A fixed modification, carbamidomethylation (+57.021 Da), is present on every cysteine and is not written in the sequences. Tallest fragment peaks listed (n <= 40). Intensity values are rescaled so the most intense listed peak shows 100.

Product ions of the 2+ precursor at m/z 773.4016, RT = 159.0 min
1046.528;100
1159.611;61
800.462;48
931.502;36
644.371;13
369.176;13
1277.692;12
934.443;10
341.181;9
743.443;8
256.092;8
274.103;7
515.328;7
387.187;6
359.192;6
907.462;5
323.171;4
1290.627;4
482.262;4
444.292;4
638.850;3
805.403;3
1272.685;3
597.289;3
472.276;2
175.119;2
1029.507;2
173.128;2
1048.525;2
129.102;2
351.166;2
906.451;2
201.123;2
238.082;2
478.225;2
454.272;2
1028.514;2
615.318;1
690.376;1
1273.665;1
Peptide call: EGSIIDMGVEAGIVR
Reliability: firm
Chemical formula: C65H112N18O23S
Calculated mass: 1544.7868 Da
Explained intensity: 83%
Backbone bonds with an ion: 10 of 14
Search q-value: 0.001
Protein match: Protein RecA (recA, A0A0V8RRN1)
Location: 281-295
Observed mass: 1544.789 Da
Ions assigned: 173.13 (SI-CO internal); 175.12 (y1); 201.12 (SI internal); 256.09 (b3-H2O); 274.10 (b3); 359.19 (a4); 369.18 (b4-H2O); 387.19 (b4); 444.29 (y4); 482.26 (b5-H2O); 515.33 (y5); 597.29 (b6-H2O); 644.37 (y6); 743.44 (y7); 800.46 (y8); 931.50 (y9); 1028.51 (y10-H2O); 1029.51 (y10-NH3); 1046.53 (y10); 1159.61 (y11); 1272.69 (y12)

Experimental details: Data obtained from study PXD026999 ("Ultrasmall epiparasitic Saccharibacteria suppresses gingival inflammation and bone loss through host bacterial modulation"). The sample analysed here came from Schaalia odontolytica. Enzyme: trypsin. Mass spectrometer: Orbitrap Fusion.